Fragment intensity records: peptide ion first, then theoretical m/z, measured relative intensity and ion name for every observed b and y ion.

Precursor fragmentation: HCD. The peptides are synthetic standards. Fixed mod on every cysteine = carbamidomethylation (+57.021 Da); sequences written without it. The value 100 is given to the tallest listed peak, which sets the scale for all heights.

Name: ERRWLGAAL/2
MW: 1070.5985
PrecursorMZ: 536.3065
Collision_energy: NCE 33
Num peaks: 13
132.102 39 y1
203.139 57 y2
286.151 6 b2
314.669 8 b4^2
331.198 5 y4
371.211 8 b5^2
399.722 9 b6^2
435.241 18 b7^2
442.252 9 b3
470.759 55 b8^2
471.785 100 y8^2
786.462 15 y7
869.474 4 b7

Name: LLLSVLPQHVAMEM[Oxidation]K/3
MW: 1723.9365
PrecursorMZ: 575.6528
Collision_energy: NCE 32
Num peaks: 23
147.113 12 y1
227.175 92 b2
294.148 17 y2
340.259 6 b3
423.191 5 y3
427.292 2 b4
431.202 7 y7^2
495.231 3 y8^2
526.360 2 b5
543.757 100 y9^2
554.231 7 y4
600.299 36 y10^2
625.268 18 y5
649.833 5 y11^2
693.349 29 y12^2
724.337 12 y6
749.891 29 y13^2
806.433 6 y14^2
861.396 19 y7
989.454 3 y8
1086.507 56 y9
1199.591 4 y10
1385.692 1 y12

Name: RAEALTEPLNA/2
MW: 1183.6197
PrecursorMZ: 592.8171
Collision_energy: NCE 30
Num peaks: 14
204.098 21 y2
317.182 1 y3
321.682 1 b6^2
357.188 1 b3
386.203 3 b7^2
414.235 19 y4
428.225 2 b4
434.730 5 b8^2
541.309 11 b5
543.277 1 y5
642.357 10 b6
771.400 100 b7
868.452 2 b8
981.536 33 b9

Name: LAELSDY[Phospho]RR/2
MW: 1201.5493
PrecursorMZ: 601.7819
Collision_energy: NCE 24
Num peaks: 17
175.119 16 y1
185.128 46 b2
314.171 64 b3
388.658 4 y5^2
427.255 17 b4
445.200 85 y6^2
509.721 100 y7^2
514.287 5 b5
545.240 82 y8^2
574.250 69 y3
629.314 18 b6
689.277 25 y4
776.309 88 y5
889.393 40 y6
1018.435 17 y7
1028.445 10 b8
1089.472 3 y8

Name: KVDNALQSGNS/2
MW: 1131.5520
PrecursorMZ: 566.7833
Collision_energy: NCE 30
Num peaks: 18
106.050 19 y1
220.093 39 y2
228.171 19 b2
277.114 8 y3
321.184 10 b6^2
343.198 15 b3
364.146 32 y4
385.214 10 b7^2
428.730 16 b8^2
492.205 19 y5
514.262 11 b10^2
528.278 51 b5
605.289 7 y6
641.362 81 b6
769.420 100 b7
856.452 32 b8
913.474 51 b9
1027.517 10 b10

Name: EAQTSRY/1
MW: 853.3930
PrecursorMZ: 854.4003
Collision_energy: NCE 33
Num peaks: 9
201.087 7 b2
329.146 37 b3
338.182 16 y2
425.214 20 y3
430.193 22 b4
526.262 8 y4
654.321 7 y5
673.326 79 b6
725.358 100 y6

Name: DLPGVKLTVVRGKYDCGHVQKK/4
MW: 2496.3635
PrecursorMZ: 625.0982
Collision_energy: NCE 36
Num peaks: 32
147.113 100 y1
229.118 35 b2
275.208 39 y2
320.200 9 y5^2
326.171 4 b3
348.711 4 y6^2
383.193 6 b4
403.266 19 y3
428.727 31 y7^2
486.240 4 y8^2
502.335 20 y4
592.318 13 y15^3
620.333 7 b17^3
630.012 17 y16^3
639.394 7 y5
660.330 4 y11^2
666.019 26 b18^3
672.711 31 y17^3
696.415 7 y6
705.733 6 y18^3
724.741 30 y19^3
757.091 61 y20^3
784.427 6 b21^3
787.915 9 y13^2
821.470 4 b15^2
837.449 7 y14^2
856.446 15 y7
887.973 30 y15^2
944.515 37 y16^2
998.525 6 b18^2
1008.562 15 y17^2
1086.607 6 y19^2

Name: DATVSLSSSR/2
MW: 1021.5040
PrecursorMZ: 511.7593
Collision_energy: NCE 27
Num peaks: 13
175.119 2 y1
187.071 13 b2
262.151 2 y2
288.119 22 b3
349.183 6 y3
387.187 4 b4
418.727 3 y8^2
436.215 22 y4
474.219 2 b5
549.299 17 y5
636.331 100 y6
735.400 30 y7
836.447 13 y8

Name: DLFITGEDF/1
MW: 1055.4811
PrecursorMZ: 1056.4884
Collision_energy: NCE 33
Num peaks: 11
166.086 8 y1
229.118 72 b2
281.113 17 y2
376.187 100 b3
410.156 3 y3
467.177 2 y4
489.271 9 b4
568.225 11 y5
590.318 7 b5
647.340 2 b6
681.309 2 y6

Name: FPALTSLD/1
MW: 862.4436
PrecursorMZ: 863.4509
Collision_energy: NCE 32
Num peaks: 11
245.128 50 b2
247.129 8 y2
316.166 100 b3
334.161 4 y3
429.250 43 b4
435.209 7 y4
530.297 25 b5
548.293 8 y5
617.329 12 b6
716.383 12 y7
730.413 6 b7

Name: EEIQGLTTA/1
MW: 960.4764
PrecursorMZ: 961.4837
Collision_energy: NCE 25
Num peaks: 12
191.103 3 y2
259.092 24 b2
292.150 6 y3
372.177 24 b3
462.256 9 y5
500.235 27 b4
557.257 63 b5
590.314 46 y6
670.341 100 b6
703.398 17 y7
771.388 64 b7
872.436 20 b8